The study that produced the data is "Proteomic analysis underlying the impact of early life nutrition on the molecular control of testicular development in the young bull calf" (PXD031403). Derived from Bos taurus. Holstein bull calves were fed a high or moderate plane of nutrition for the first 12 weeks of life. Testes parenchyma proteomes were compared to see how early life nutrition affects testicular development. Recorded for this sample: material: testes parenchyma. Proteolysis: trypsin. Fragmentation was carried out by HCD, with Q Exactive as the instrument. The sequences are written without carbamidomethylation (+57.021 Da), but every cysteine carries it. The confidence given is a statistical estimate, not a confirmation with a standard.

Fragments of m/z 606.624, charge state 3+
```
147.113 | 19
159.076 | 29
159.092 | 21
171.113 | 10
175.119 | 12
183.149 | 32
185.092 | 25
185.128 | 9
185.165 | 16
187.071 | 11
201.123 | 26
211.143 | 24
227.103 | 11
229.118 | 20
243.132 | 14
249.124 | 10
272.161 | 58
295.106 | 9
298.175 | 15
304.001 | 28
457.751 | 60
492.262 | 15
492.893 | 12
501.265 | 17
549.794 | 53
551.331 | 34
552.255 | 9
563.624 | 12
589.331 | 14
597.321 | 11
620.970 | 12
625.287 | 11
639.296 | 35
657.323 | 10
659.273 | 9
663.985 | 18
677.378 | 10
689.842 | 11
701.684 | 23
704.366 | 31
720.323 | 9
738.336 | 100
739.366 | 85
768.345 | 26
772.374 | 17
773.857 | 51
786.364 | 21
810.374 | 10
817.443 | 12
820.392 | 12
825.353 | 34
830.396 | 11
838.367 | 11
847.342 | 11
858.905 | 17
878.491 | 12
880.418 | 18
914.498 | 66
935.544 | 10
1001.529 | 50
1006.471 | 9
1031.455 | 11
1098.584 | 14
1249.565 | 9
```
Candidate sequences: unknown